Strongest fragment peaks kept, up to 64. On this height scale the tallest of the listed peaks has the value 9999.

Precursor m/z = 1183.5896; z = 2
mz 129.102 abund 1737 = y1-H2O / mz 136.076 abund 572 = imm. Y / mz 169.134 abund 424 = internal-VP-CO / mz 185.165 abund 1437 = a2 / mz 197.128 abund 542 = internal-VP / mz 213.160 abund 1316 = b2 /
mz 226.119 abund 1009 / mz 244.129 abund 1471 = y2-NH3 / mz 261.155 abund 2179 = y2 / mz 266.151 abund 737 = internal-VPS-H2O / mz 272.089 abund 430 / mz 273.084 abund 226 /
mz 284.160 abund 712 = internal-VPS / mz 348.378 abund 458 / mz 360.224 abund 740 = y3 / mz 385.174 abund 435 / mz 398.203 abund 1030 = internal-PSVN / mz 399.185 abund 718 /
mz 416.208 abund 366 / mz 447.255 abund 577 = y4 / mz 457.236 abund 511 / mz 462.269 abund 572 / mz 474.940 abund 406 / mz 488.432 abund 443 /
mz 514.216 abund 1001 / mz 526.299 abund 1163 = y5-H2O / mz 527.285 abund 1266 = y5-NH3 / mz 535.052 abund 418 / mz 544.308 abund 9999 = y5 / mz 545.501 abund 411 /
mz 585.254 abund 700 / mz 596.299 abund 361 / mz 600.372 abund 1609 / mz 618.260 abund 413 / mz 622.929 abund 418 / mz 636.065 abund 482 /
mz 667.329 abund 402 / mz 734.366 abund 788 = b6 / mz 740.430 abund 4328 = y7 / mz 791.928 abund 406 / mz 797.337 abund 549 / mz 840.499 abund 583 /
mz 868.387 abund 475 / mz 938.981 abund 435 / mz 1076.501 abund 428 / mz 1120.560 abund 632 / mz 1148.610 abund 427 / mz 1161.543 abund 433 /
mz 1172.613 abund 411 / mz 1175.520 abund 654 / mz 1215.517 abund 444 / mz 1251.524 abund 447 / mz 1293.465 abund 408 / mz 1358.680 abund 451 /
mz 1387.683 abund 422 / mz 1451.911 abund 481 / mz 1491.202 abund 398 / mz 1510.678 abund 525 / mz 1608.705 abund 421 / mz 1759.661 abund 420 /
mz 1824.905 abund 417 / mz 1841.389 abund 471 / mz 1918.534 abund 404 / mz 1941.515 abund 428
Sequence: VIYDKDQFAC[+57.0215]GETVPVPSVNK
ID confidence: probable
Molecular formula: C105H164N26O34S | Calculated monoisotopic mass: 2365.1624 Da | Mass error: +1.0 ppm | Explained intensity: 57% | Observed mass: 2365.165 Da | Order taken from the database: V1-I2, Y3-D6, Q7-V14, P15-V16, N20-K21

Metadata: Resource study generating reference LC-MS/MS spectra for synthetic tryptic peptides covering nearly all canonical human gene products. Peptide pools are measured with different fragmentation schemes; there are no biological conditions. Sample details: run type: standard. Dissociation method: HCD. The peptides are synthetic standards.